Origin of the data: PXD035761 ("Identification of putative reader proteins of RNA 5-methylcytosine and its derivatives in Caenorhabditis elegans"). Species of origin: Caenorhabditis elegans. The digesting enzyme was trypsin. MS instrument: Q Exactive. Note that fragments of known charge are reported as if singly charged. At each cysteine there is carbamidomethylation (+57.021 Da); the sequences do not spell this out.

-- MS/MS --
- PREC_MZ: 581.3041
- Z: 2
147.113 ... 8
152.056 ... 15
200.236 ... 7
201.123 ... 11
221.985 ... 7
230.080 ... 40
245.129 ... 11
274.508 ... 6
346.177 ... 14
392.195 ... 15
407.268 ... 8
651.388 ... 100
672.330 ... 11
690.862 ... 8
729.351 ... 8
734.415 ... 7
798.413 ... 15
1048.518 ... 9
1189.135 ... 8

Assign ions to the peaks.
147.11 (y1 +K), 407.27 (y3 +FI), 651.39 (y5 +PF), 798.41 (y6 +M[Oxidation]), 1048.52 (y8 +SY), 201.12 (b2 +LS), 346.18 (b3-H2O), 245.13 (PF internal), 392.20 (PFF internal)

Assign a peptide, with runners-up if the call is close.
LSYM[Oxidation]PFFIK [secure]